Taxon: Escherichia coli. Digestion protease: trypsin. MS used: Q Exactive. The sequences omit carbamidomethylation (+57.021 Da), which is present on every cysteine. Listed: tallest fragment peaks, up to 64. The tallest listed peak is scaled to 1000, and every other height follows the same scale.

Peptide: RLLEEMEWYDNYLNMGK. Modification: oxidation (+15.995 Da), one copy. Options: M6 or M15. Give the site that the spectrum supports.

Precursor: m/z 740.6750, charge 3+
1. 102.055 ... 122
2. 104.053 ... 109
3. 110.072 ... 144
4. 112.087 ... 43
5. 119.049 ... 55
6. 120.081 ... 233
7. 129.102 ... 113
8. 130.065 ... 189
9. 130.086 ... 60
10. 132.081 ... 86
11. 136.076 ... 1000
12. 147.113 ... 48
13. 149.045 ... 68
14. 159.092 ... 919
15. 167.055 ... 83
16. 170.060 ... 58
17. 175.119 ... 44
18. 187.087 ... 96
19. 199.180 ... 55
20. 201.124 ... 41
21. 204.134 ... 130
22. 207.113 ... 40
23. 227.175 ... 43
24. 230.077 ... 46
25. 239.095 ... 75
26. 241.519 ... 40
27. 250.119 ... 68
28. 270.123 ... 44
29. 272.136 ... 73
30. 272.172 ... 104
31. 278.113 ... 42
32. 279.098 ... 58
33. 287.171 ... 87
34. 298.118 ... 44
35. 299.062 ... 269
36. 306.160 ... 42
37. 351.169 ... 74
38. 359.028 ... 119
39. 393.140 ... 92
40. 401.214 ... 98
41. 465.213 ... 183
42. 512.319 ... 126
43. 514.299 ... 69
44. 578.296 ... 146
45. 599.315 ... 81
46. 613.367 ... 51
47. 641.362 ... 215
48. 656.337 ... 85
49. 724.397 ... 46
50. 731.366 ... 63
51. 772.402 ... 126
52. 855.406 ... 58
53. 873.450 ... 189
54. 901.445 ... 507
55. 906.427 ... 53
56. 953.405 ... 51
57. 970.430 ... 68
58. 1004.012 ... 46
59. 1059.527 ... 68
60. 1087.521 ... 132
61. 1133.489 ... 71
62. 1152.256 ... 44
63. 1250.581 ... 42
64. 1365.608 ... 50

The ion evidence from y4 at 465.213, y5 at 578.296 and b7 at 901.445 matches a modified M15 and not a modification on M6. So it is M15: RLLEEMEWYDNYLNM[Oxidation]GK.

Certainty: high, 99%
Labelled peaks: [(102.055, "imm(E)"), (104.053, "imm(M)"), (112.087, "imm(R-NH3)"), (129.102, "y1-H2O"), (130.086, "y1-NH3"), (136.076, "imm(Y)"), (147.113, "y1"), (159.092, "imm(W)"), (199.180, "internal LL-CO"), (204.134, "y2"), (227.175, "internal LL"), (230.077, "internal DN"), (250.119, "internal NY-CO"), (278.113, "internal NY"), (279.098, "internal YD"), (287.171, "y3-CH4SO"), (351.169, "y3"), (393.140, "internal YDN"), (401.214, "y4-CH4SO"), (465.213, "y4"), (512.319, "b4"), (514.299, "y5-CH4SO"), (578.296, "y5"), (613.367, "a5"), (641.362, "b5"), (772.402, "b6"), (855.406, "y7"), (873.450, "a7"), (901.445, "b7"), (906.427, "y8-CH4SO"), (953.405, "y8-NH3"), (970.430, "y8"), (1059.527, "a8"), (1087.521, "b8"), (1133.489, "y9"), (1250.581, "b9"), (1365.608, "b10")]